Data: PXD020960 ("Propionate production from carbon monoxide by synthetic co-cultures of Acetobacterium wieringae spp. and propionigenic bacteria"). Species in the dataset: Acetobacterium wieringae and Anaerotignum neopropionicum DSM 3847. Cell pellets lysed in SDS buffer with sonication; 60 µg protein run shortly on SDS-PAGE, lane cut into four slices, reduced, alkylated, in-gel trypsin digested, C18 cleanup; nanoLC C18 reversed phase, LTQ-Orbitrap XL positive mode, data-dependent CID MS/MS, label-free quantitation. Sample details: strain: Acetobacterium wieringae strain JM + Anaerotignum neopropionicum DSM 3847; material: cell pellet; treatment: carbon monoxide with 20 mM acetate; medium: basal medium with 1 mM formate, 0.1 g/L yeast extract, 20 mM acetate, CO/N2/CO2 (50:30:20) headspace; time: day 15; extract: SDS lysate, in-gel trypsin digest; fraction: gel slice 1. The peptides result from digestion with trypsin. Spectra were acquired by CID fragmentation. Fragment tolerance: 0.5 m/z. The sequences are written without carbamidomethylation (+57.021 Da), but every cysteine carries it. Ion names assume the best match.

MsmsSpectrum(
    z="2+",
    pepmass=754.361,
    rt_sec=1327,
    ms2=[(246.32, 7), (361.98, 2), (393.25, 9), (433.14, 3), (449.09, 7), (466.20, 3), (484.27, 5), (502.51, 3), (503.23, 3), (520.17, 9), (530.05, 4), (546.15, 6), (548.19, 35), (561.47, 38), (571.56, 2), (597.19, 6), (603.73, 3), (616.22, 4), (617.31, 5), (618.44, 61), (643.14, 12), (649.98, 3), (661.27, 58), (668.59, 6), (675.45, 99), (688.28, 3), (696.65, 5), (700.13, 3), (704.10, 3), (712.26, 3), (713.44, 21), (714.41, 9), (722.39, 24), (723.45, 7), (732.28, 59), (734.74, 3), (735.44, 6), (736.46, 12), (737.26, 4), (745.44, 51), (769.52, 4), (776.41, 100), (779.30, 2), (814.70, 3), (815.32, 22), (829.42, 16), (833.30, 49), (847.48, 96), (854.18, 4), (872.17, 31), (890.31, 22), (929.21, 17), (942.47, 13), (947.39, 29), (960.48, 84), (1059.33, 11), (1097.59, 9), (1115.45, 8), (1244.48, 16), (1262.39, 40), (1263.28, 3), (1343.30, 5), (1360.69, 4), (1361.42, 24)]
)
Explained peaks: y2 +VK = 246.32, y3 +M(+15.99) = 393.25, y5 +PA = 561.47, y6 +G = 618.44, y7 +G = 675.45, y8 +T = 776.41, y9 +A = 847.48, y10 +L = 960.48, y11 +V = 1059.33, y12^2 +M(+15.99) = 603.73, b4 = 449.09, b5 +V = 548.19, b6 +L = 661.27, b7 +A = 732.28, b8 +T = 833.30, b9 +G = 890.31, b10 +G = 947.39, b12 +PA = 1115.45, b13 +M(+15.99) = 1262.39, b14 +V = 1361.42, y9-18 = 829.42, y10-18 = 942.47, b5-18 = 530.05, b6-18 = 643.14, b8-18 = 815.32, b10-18 = 929.21, b12-18 = 1097.59, b13-18 = 1244.48, a5 = 520.17, p-18^2 = 745.44, b13 M+1 = 1263.28
Matches:
1. DADM(+15.99)VLATGGPAM(+15.99)VK (very high, 99%)
PTMs: oxidation on M4 and oxidation on M13
Chemical formula: C62H106N16O23S2
Bond coverage: 11 of 14
From protein: Aldehyde-alcohol dehydrogenase (adhE, A0A136WFY6)
Residues: 200-214
Measured neutral mass: 1506.707 Da
Order not shown by the fragments: D1-D3, P11-A12